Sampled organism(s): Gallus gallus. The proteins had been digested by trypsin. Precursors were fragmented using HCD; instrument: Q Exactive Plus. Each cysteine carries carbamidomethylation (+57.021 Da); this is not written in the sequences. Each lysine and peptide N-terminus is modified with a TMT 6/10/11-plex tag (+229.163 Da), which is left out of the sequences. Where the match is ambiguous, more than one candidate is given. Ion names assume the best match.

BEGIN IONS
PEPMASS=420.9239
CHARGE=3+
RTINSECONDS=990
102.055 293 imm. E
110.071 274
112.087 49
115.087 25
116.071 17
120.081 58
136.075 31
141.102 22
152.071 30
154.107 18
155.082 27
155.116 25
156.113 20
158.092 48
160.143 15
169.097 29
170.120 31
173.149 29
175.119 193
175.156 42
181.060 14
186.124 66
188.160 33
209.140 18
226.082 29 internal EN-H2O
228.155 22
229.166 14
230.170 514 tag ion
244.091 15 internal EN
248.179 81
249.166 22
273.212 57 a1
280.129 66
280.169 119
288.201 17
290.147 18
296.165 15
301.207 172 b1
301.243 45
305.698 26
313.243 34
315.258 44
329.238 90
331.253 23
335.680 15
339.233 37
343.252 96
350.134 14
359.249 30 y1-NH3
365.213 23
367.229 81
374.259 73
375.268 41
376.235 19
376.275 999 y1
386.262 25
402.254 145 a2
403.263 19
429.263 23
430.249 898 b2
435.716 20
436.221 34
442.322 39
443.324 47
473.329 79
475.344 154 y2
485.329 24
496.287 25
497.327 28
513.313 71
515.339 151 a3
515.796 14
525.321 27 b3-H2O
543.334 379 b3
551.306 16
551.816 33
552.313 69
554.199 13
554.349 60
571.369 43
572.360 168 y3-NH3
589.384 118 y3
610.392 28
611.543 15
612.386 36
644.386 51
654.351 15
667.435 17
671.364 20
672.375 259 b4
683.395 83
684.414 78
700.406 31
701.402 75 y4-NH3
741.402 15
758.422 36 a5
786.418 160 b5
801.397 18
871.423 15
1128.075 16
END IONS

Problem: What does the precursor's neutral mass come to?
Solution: Computed: 1259.750 Da. Method: (m/z − 1.00728) × 3.

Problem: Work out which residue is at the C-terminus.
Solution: Lysine, K.

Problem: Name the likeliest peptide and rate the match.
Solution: AEIENVK
ID confidence: 99%